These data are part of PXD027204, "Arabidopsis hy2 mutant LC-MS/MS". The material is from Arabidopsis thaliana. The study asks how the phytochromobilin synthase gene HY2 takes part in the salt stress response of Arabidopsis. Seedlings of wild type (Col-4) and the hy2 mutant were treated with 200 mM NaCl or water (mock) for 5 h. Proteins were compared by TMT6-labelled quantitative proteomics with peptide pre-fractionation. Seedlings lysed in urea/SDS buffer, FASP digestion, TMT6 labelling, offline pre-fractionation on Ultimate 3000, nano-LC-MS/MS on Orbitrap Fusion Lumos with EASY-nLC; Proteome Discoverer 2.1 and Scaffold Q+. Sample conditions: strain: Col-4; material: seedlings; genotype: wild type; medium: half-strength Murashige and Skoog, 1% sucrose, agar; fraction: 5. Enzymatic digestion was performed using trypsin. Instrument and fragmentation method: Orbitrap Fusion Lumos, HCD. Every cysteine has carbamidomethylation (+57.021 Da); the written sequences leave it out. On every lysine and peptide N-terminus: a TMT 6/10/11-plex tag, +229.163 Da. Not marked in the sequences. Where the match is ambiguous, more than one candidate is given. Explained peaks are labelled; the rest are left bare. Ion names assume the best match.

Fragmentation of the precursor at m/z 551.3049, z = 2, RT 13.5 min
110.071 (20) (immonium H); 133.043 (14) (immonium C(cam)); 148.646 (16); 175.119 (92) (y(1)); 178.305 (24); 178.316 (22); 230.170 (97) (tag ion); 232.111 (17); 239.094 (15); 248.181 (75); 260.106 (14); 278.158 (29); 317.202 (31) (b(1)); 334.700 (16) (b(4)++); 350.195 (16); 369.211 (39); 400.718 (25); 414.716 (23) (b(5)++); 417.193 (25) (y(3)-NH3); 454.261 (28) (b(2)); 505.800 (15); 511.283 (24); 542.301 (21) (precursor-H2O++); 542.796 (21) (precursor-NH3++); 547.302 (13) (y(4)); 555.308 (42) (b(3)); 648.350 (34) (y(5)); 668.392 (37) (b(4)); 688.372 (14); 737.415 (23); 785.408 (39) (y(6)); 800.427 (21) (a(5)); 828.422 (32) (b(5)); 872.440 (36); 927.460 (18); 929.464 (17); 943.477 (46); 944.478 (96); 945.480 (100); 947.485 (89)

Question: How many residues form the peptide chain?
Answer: A total of 7 residues.

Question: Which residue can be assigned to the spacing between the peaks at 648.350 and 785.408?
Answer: Here the gap is 137.058, a match for histidine (H) with its residue mass of 137.059.

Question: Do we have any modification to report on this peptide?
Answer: None.

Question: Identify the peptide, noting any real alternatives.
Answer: SHTLCVR (confidence 0.99)

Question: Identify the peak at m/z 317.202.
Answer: The peak at m/z 317.202 is assigned to b(1), which represents the first residue (S), charge 1+.

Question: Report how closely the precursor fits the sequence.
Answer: Calculated m/z: 551.3055; error: -1.0 ppm.

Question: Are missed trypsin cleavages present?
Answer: No.